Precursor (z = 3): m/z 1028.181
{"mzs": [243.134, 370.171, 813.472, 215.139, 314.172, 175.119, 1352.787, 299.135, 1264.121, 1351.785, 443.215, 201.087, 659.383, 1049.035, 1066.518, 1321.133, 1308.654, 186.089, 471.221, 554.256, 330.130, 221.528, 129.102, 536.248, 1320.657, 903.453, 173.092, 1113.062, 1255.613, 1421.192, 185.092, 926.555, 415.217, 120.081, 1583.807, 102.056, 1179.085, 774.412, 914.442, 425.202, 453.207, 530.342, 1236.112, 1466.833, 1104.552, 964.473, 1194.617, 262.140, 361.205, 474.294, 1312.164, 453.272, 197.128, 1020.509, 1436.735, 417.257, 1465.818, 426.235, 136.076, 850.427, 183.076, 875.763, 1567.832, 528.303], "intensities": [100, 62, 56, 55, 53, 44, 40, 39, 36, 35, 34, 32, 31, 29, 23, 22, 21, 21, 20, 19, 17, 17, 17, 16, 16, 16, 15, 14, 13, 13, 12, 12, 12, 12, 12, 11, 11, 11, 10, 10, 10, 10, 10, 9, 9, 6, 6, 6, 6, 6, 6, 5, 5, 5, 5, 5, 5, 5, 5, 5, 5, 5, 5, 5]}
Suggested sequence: LEAELGNMQGLVEDFKNKYEDEINKR
Confidence in the match: 0.99
Mods: none
Molecular formula: C133H212N36O46S
Bond coverage: 18 of 25
Source protein: Keratin, type II cytoskeletal 8 (KRT8, P05787)
Position in protein: 161-186
Identified fragments:
243.134  b2
215.139  a2
314.172  b3
175.119  y1
1264.121  y21²⁺
443.215  b4
201.087  internal EA
659.383  y5
1049.035  y17²⁺
1066.518  y8
1308.654  y10
186.089  internal QG
330.130  internal EAE
1320.657  y22²⁺
903.453  y7
173.092  internal EA-CO
1113.062  y18²⁺
415.217  a4
120.081  imm F
1583.807  y12
102.056  imm E
774.412  y6
914.442  y14²⁺
425.202  b4-H2O
530.342  y4
1104.552  y18-NH3²⁺
1194.617  y9
1436.735  y11
417.257  y3
136.076  imm Y
183.076  internal EA-H2O

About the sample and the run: Organism(s): Homo sapiens. Sample conditions: material: colon tissue; method: LC-MS/MS, Q Exactive HF. enzyme=trypsin. Tandem mass spectra were obtained by HCD.